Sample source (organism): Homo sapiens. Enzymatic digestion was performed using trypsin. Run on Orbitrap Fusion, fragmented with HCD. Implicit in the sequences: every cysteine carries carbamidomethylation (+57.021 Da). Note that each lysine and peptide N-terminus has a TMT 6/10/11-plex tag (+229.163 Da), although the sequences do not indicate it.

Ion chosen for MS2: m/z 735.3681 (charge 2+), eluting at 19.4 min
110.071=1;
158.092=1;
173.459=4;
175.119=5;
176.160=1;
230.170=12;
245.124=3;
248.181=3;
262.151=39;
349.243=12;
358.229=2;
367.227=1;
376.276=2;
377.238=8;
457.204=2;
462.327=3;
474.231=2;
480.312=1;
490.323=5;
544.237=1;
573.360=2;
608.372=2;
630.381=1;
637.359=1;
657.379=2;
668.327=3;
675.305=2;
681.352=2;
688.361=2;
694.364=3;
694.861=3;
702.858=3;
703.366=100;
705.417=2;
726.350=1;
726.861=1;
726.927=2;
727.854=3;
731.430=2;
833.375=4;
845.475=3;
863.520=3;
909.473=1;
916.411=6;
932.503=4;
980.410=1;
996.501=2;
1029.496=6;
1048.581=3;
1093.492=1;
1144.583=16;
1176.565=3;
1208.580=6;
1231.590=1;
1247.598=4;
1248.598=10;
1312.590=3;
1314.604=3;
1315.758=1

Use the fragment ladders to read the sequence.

Charge 2+ and m/z 735.3681 put the neutral mass of the precursor at 1468.722 Da.

y ions: C-terminus first, starting mass water plus a proton (19.018):
y1 175.119: +156.101 = R
y2 262.151: +87.032 = S
y4 474.231: +212.080 = a gap that could be D + P
y6 675.305: +201.074 = a gap that could be N + S
y8 833.375: +158.070 = a gap that could be A + S, or G + T
y9 980.410: +147.035 = M(+15.99)
y10 1093.492: +113.082 = L/I
Step from the final y ion to the whole peptide (MH+): 376.24 = F with the terminal +229.16

b ladder, read from the N-terminal end, beginning with a proton (1.007):
b1 377.238: +376.231 = F with the terminal +229.16
b2 490.323: +113.085 = L/I
b3 637.359: +147.036 = M(+15.99)
b? 909.473: +272.114 = an unassigned stretch
b? 996.501: +87.028 = S
b? 1208.580: +212.079 = a gap that could be D + P
(MH+ - H2O) less the final b ion: 243.14 = a gap that could be R + S

Between the cleavages of b 909.473 and y 675.305, by the precursor mass: 114.04 = N

These steps get as far as FLM(ox){158.070}NS{212.079}SR, leaving the gaps open. L is written for L/I.

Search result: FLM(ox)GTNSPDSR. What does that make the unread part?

158.070: GT, 158.069 by calculation
212.079: PD, 212.080 by calculation
The peptide's calculated mass is 1468.718 Da.

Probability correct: 99%
Peak identities: 175.12 y1 | 262.15 y2 | 474.23 y4 | 675.31 y6 | 833.38 y8 | 980.41 y9 | 1093.49 y10 | 377.24 b1 | 490.32 b2 | 637.36 b3 | 909.47 b6 | 996.50 b7 | 1208.58 b9 | 158.09 y1-NH3 | 245.12 y2-NH3 | 457.20 y4-NH3 | 544.24 y5-NH3 | 916.41 y9-CH4SO | 1029.50 y10-CH4SO | 573.36 b3-CH4SO | 630.38 b4-CH4SO | 731.43 b5-CH4SO | 845.48 b6-CH4SO | 932.50 b7-CH4SO | 1144.58 b9-CH4SO | 349.24 a1 | 462.33 a2 | 703.37 parent-CH4SO 2+ | 230.17 cleaved tag